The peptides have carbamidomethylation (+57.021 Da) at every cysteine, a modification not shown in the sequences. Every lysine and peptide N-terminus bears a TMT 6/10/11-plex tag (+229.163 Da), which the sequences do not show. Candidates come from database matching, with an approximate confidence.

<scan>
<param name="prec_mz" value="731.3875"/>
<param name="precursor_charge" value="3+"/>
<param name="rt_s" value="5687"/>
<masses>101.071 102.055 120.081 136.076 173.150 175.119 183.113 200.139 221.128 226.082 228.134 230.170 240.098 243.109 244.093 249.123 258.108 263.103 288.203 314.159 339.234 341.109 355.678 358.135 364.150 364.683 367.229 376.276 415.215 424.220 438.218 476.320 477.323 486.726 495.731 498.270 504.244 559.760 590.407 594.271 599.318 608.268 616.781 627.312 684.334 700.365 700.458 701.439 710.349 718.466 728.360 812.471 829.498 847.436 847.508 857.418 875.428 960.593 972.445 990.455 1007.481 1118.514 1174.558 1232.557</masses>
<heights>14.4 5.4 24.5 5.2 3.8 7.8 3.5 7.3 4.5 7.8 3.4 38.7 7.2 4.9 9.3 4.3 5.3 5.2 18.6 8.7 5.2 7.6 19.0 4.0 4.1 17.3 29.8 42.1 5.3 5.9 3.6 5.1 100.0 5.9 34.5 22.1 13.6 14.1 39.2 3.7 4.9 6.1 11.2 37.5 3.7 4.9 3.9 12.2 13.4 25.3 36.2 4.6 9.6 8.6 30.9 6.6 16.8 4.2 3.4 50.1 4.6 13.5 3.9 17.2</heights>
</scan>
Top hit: HMETFDQNIEQITK
P(correct): 99%
Modifications: only the fixed ones; Formula: C90[13C]8H156N22[15N]2O30S; Cleavages seen: 13 of 13; Taxon: Mus musculus
Fragment ions: 376.276 = y1, 477.323 = y2, 590.407 = y3, 718.466 = y4, 847.508 = y5, 960.593 = y6, 367.229 = b1, 498.270 = b2, 627.312 = b3, 314.159 = b3^2, 728.360 = b4, 364.683 = b4^2, 875.428 = b5, 438.218 = b5^2, 990.455 = b6, 495.731 = b6^2, 1118.514 = b7, 559.760 = b7^2, 1232.557 = b8, 616.781 = b8^2, 700.458 = y4-H2O, 701.439 = y4-NH3, 829.498 = y5-H2O, 710.349 = b4-H2O, 355.678 = b4-H2O^2, 857.418 = b5-H2O, 972.445 = b6-H2O, 486.726 = b6-H2O^2, 608.268 = b8-NH3^2, 339.234 = a1, 599.318 = a3, 700.365 = a4, 847.436 = a5, 200.139 = int NI-CO, 221.128 = int TF-CO, 228.134 = int NI, 240.098 = int EQ-H2O, 243.109 = int QN, 244.093 = int DQ, 249.123 = int TF, 258.108 = int EQ, 263.103 = int FD, 358.135 = int DQN, 364.150 = int TFD, 101.071 = Imm-Q, 102.055 = Imm-E, 120.081 = Imm-F, 230.170 = intact tag

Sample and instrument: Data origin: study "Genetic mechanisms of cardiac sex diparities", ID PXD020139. Taxonomy: Mus musculus. Experimental condition: material: heart; mixed conditions: sexes and strains or genotypes in one TMT set; fraction: 3. The protease here was trypsin. Fragmentation by HCD; spectra measured on Q Exactive HF.